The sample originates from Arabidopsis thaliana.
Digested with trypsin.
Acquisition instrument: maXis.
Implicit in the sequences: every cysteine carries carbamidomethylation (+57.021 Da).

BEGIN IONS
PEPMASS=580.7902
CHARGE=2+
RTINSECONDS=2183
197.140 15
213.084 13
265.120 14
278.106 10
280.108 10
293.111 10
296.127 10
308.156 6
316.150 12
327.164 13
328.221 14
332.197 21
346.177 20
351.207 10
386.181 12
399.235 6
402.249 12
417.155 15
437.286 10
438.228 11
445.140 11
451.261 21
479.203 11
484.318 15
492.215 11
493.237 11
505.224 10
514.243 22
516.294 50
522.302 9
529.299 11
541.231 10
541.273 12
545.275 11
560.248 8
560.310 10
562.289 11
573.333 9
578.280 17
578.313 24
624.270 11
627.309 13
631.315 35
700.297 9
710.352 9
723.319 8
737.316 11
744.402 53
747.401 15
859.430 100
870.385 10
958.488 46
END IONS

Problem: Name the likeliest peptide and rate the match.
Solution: AMVDLDNAGVR (confidence 0.99)

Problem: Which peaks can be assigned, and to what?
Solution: 402.249 -> y4 | 516.294 -> y5 | 631.315 -> y6 | 744.402 -> y7 | 859.430 -> y8 | 958.488 -> y9 | 545.275 -> y10²⁺

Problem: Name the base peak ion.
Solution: Peak at m/z 859.430, assigned y8: the last 8 residues (DLDNAGVR), charge 1+.

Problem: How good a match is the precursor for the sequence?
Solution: Theoretical m/z = 580.7901, thus error = +0.2 ppm.

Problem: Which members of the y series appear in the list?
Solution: y4, y5, y6, y7, y8, y9 and y10.

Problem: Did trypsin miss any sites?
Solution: No site was missed.